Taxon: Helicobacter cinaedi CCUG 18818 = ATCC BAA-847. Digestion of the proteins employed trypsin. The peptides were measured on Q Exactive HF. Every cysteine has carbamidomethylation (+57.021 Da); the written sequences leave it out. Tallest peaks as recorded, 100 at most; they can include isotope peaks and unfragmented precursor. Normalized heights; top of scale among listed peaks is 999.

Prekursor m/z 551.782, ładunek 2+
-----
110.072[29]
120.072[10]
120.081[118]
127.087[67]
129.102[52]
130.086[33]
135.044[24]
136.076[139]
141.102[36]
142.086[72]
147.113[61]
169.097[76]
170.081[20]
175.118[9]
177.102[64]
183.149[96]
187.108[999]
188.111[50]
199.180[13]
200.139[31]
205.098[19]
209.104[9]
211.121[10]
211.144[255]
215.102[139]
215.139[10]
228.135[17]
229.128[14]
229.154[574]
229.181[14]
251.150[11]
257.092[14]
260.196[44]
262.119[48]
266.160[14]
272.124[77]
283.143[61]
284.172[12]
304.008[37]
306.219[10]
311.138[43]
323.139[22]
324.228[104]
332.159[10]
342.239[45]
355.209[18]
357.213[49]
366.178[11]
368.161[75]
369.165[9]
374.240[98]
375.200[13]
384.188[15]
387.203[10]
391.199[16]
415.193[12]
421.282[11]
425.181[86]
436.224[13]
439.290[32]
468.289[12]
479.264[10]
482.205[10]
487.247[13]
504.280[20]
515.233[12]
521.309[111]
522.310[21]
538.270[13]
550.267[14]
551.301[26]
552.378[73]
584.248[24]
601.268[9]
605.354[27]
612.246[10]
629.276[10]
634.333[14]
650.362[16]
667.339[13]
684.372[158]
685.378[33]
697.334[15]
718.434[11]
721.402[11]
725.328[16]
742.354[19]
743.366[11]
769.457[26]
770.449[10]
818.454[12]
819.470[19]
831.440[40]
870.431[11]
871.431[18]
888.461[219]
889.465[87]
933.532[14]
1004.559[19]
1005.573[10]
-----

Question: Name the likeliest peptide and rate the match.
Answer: DVGFYFNLK, 99%

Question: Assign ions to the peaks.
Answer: 187.11 a2, 888.46 y7, 684.37 y5, 136.08 Y immonium, 215.10 b2, 120.08 F immonium, 521.31 y4, 374.24 y3, 889.47 y7 13C, 425.18 int(YFN), 272.12 b3, 368.16 int(GFY), 177.10 int(GF-CO), 283.14 int(FY-CO), 147.11 y1, 129.10 y1-H2O, 188.11 a2 13C, 357.21 y3-NH3, 262.12 int(FN), 260.20 y2, 311.14 int(FY), 831.44 y6, 130.09 y1-NH3, 685.38 y5 13C, 200.14 int(NL-CO), 522.31 y4 13C, 504.28 y4-NH3, 205.10 int(GF), 871.43 y7-NH3, 228.14 int(NL), 375.20 int(FNL), 436.22 y7-NH3^2+, 667.34 y5-NH3, 538.27 int(YFNL), 369.17 int(GFY) 13C

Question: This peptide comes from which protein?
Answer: Aminotransferase (HCBAA847_2065, A0AAI8QHR0), residues 214 to 222; number of other genes with the same peptide: 1.

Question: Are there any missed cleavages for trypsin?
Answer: None.

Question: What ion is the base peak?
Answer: It is a2 at m/z 187.108: the first 2 residues (DV), charge 1+, minus CO.

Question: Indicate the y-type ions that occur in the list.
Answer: y1, y2, y3, y4, y5, y6 and y7.